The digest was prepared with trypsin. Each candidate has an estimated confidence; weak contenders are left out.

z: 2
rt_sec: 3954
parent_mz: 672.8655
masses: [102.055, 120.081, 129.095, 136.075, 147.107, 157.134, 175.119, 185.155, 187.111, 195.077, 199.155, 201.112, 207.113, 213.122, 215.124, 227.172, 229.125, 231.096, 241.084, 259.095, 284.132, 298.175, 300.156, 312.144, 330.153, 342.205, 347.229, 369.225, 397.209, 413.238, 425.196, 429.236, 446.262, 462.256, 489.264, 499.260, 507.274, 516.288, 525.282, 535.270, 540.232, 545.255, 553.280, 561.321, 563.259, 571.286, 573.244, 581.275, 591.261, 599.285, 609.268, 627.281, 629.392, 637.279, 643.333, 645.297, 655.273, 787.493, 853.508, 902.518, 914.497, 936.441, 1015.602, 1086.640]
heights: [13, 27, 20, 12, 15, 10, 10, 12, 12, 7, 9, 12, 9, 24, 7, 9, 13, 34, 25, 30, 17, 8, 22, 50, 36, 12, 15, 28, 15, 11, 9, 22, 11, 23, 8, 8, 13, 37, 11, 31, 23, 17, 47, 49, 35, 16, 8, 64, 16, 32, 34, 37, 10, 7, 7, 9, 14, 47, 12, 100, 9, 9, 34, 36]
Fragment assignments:
347.229 → y3
462.256 → y4
561.321 → y5
787.493 → y7
902.518 → y8
1015.602 → y9
1086.640 → y10
259.095 → b2
241.084 → b2-H2O
540.232 → b5-H2O
102.055 → a1
231.096 → a2
300.156 → internal-ALD
342.205 → internal-LDL
413.238 → internal-ALDL
Best match: EEALDLIVDSIK
Confidence: 99%
Could also be: none found
PTMs: none; Chemical formula: C59H101N13O22; Precursor error: -1.5 ppm; Precursor neutral mass: 1343.716 Da; Order taken from the database: S10-K12